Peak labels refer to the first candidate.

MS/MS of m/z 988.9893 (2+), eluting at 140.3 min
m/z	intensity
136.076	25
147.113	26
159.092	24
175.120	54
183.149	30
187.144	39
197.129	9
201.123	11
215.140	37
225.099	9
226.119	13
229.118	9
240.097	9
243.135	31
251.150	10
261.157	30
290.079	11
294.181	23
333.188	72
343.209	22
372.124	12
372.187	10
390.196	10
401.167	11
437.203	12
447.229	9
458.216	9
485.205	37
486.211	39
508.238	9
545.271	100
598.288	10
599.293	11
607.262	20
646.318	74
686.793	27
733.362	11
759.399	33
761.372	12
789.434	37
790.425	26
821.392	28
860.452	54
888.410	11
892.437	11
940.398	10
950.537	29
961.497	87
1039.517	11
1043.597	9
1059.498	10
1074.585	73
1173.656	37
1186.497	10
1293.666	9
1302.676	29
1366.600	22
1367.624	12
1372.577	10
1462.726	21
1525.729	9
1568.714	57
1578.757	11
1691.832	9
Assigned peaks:
175.120	y1
333.188	y3
545.271	y5
646.318	y6
759.399	y7
860.452	y8
961.497	y9
1074.585	y10
1173.656	y11
1462.726	y13
215.140	b2
197.129	b2-H2O
187.144	a2
201.123	internal-EV-CO
229.118	internal-EV
290.079	internal-C[Carbamidomethyl]E
Proposed peptide: TLANDC[Carbamidomethyl]EVLTTLTPDTGR
Certainty: 0.99
PTMs: carbamidomethylation on C6; Calculated mass: 1975.9521 Da; Error: +6.1 ppm; Intensity explained: 46%; Bonds covered: 11 of 17; Protein match: 26S proteasome non-ATPase regulatory subunit 4 (PSMD4, P55036); Protein positions: 53-70; Measured neutral mass: 1975.964 Da

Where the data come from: The sample material stems from Homo sapiens. The sample: material: colon mucosa biopsy (sigmoid); clinical group: healthy control; method: nanoLC C18, Q Exactive Plus, positive DDA, label-free. Fragmentation mode: HCD.